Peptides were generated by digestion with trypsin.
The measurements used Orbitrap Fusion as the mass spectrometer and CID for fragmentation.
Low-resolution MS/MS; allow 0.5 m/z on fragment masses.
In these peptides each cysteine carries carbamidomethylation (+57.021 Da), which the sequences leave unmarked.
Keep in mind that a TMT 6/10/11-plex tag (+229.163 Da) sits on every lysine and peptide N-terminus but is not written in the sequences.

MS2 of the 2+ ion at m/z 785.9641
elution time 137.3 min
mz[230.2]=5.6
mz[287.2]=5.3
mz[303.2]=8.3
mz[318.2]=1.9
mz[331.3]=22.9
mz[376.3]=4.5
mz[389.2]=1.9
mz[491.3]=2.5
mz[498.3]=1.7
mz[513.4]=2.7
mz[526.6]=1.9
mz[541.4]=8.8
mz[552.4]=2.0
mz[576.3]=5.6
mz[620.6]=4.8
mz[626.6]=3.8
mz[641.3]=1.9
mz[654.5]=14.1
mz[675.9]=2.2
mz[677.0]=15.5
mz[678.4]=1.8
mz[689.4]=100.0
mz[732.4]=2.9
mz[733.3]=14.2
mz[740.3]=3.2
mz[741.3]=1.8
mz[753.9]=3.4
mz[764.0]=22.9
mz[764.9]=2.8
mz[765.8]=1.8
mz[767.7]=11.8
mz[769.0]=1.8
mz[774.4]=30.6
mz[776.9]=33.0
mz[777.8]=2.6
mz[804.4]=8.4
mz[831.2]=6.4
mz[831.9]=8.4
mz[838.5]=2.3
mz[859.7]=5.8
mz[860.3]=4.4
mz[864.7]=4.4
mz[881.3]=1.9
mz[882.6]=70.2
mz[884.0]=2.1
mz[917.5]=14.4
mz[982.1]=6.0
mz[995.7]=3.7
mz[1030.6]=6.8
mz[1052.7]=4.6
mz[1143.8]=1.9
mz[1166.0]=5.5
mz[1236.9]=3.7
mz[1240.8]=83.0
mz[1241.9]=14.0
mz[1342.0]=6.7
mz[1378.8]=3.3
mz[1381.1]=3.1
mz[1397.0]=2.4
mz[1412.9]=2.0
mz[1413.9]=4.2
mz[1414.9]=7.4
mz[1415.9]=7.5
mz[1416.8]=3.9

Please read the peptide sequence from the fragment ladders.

The neutral mass of the precursor (m/z 785.9641, 2+) is 1569.914 Da.

Beginning at water plus a proton (19.018), read the y ions from the C-terminus:
y 576.3: +557.3 = a stretch that the mass alone does not identify
y 689.4: +113.1 = L/I
y 804.4: +115.0 = D
y 917.5: +113.1 = L/I
y 1030.6: +113.1 = L/I
y 1240.8: +210.2 = a gap, perhaps L/I + P
Spacing between the final y ion and MH+: 330.1 = T with the terminal +229.16

b series, N-terminal end first, starting from the mass of a proton (1.007):
b1 331.3: +330.3 = T with the terminal +229.16
b3 541.4: +210.1 = a gap, perhaps L/I + P
b4 654.5: +113.1 = L/I
b5 767.7: +113.2 = L/I
b6 882.6: +114.9 = D
b7 995.7: +113.1 = L/I
b8 1052.7: +57.0 = G
b10 1236.9: +184.2 = a gap, perhaps A + L/I, or P + S
b11 1397.0: +160.1 = C(+57.02)
Gap from the last b ion to MH+ - H2O: 155.9 = R

What the steps support is T{210.1}LLDLG{184.2}CR; they leave the rest open. Leu and Ile weigh the same, so both are written L.

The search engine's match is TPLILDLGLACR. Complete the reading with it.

Gap 210.1 -> PL (210.137)
Gap 184.2 -> LA (184.121)
Total: 1569.912 Da calculated, 1569.914 Da from the precursor.

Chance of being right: 99%
What each peak is: 303.2 = a1, 318.2 = y2-NH3, 331.3 = b1, 513.4 = a3, 541.4 = b3, 576.3 = y5, 626.6 = a4, 654.5 = b4, 689.4 = y6, 767.7 = b5, 776.9 = precursor-H2O^2, 804.4 = y7, 864.7 = b6-H2O, 882.6 = b6, 917.5 = y8, 995.7 = b7, 1030.6 = y9, 1052.7 = b8, 1236.9 = b10, 1240.8 = y11, 1241.9 = y11 iso1, 1378.8 = b11-H2O, 1397.0 = b11